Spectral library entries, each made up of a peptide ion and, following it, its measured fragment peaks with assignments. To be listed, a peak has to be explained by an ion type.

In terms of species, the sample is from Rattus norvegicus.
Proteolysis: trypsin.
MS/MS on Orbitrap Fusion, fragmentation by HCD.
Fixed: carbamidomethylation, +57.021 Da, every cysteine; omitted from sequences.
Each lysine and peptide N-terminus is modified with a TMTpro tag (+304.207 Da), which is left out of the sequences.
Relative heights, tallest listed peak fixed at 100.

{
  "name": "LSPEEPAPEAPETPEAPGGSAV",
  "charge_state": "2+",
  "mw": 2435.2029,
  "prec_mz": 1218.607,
  "m_z": [155.081,189.123,199.108,212.103,227.102,273.119,283.139,298.140,299.135,305.214,310.140,328.150,356.145,370.172,390.303,395.192,399.187,418.298,466.230,469.240,477.335,487.251,505.330,524.235,554.246,558.288,625.282,703.430,731.426,766.373,784.383,832.472,860.468,957.521,1000.561,1010.547,1028.558,1111.525,1254.653,1297.695,1325.690],
  "h": [5,3,7,17,23,4,3,27,16,7,7,15,4,26,9,5,5,29,5,11,4,100,36,4,3,21,9,3,16,4,16,7,46,7,9,3,34,5,11,4,14],
  "ann": ["int(PG)","y2","int(TP)","int(PGG)","int(PE)","int(GGSA)","int(APGG)","int(EPA)","int(PGGS)","cleaved tag","int(PET-H2O)","int(PET)","int(PEE)","int(PGGSA)","a1","int(EPAP)","int(APET)","b1","int(PAPEA)","y6-H2O","a2","y6","b2","int(PEEPA)","int(PETPE)","y7","int(PEAPET)","a4","b4","y9-H2O","y9","a5","b5","b6","a7","b7-H2O","b7","y12","b9","a10","b10"]
}
How sure: 99%

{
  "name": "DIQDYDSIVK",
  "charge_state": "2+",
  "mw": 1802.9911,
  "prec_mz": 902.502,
  "m_z": [136.076,305.214,420.241,451.320,505.330,533.325,550.388,633.388,661.383,663.473,750.504,776.410,865.531,939.476,1028.593,1054.500,1123.520,1141.532,1143.621,1226.619,1236.605,1254.617,1353.685,1384.764],
  "h": [6,30,100,99,8,29,49,5,20,10,37,43,9,8,17,44,18,29,9,7,9,19,12,5],
  "ann": ["immonium Y","cleaved tag","b1","y1","a2","b2","y2","a3","b3","y3","y4","b4","y5","b5","y6","b6","b7-H2O","b7","y7","a8","b8-H2O","b8","b9","y9"]
}
How sure: 99%

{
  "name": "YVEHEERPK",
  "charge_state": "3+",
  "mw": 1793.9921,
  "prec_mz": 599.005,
  "m_z": [274.690,305.215,352.741,417.228,417.262,440.283,451.320,468.278,481.748,548.373,550.313,567.346,614.834,624.320,664.368,687.448,696.389,833.445,833.518,962.490,962.557,1099.617,1228.661,1327.721],
  "h": [18,44,29,24,70,20,39,71,12,100,68,45,14,28,21,13,86,22,15,19,15,28,23,12],
  "ann": ["y2 2+","cleaved tag","y3 2+","b4 2+","y4 2+","a1","y1","b1","b5 2+","y2","y6 2+","b2","y7 2+","b7 2+","y8 2+","y3-NH3","b3","b4","y4","b5","y5","y6","y7","y8"]
}
How sure: 99%